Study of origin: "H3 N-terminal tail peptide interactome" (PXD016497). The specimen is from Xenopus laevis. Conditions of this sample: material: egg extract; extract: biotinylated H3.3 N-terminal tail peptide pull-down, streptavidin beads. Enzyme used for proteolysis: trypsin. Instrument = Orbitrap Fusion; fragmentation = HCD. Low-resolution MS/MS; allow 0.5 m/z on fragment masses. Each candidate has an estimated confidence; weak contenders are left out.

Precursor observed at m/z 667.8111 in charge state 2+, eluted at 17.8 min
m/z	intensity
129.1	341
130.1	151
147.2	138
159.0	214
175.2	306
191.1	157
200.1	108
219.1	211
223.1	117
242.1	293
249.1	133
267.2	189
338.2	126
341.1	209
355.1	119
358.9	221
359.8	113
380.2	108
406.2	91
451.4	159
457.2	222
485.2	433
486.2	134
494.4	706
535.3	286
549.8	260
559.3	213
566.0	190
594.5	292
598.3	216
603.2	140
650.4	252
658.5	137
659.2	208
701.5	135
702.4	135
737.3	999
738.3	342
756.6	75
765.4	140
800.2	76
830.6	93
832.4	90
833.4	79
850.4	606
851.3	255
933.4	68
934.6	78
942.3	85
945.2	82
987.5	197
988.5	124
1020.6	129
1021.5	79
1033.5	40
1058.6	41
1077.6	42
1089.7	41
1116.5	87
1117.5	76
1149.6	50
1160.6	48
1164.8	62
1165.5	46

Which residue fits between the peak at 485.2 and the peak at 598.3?
The observed gap, 113.1, agrees with the residue mass of leucine or isoleucine (L/I), 113.1.

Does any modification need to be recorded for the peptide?
None.

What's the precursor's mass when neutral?
That works out to 1333.608 Da: (m/z − 1.00728) × 2.

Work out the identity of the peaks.
y1+ +R	175.2
y3+ +CK	406.2
y4+ +E	535.3
y5+ +D	650.4
y6+ +S	737.3
y7+ +I	850.4
y8+ +H	987.5
y8++	494.4
y9+ +E	1116.5
y10++ +A	594.5
b2+ +FA	219.1
b4+ +EH	485.2
b5+ +I	598.3
b7+ +SD	800.2
b10+ +ECK	1160.6
y7-H2O+	832.4
a2+	191.1
a4+	457.2
b4+ isotope	486.2
y6+ isotope	738.3
y7+ isotope	851.3
y8+ isotope	988.5
y9+ isotope	1117.5

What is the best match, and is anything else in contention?
1. FAEHISDECKR (prob. 0.99)

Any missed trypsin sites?
1 missed, following K10.

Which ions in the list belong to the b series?
b2, b4, b5, b7 and b10.

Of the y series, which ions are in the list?
y1, y3, y4, y5, y6, y7, y8, y9 and y10.

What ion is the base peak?
The peak at m/z 737.3 comes from y6+, that is, the last 6 residues (SDECKR), charge 1+.